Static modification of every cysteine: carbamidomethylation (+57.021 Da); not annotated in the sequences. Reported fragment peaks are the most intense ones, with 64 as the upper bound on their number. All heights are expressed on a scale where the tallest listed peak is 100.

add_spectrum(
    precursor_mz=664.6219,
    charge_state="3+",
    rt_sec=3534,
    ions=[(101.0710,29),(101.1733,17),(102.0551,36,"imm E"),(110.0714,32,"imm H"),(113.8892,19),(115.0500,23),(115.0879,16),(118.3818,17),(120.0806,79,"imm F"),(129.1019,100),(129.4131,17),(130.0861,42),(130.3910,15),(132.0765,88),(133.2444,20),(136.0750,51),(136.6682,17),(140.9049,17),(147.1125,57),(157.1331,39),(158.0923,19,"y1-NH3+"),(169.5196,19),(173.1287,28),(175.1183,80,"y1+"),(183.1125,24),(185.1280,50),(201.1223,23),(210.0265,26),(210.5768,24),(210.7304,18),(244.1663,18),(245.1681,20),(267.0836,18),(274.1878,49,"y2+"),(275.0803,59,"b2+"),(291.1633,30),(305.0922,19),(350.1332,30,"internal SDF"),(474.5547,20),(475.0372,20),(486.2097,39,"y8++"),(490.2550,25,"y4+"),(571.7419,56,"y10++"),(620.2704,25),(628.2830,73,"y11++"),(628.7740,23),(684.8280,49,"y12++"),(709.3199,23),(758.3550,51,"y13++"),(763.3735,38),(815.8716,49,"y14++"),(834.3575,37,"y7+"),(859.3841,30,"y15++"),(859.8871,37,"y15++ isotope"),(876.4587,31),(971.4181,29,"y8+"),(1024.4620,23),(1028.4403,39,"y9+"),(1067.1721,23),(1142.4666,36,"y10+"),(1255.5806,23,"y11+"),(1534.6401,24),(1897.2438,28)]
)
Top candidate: NCSDFLLNGHNDDSEVR - 99%
Modifications: only the fixed ones | Elemental formula: C80H122N26O32S | Mass error: -0.0 ppm | Cleavages seen: 12 of 16 | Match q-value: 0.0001 | Protein: S-acyltransferase (AXG93_4485s1020, A0A176WHY9) | Residues: 526-542 | Taxon: Marchantia polymorpha | Neutral mass: 1990.844 Da

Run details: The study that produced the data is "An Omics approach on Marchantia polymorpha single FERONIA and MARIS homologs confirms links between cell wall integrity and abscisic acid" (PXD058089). Origin (species): Marchantia polymorpha. Conditions of this sample: run type: fraction series; material: thallus with rhizoids; pooled conditions: Tak-1, Tak-2, Mpfer-1, Mpmri-1; extract: strong cation exchange fractionation; fraction: SCX fraction 7. The digestion used trypsin. Instrument: Q Exactive Plus (fragmentation by HCD).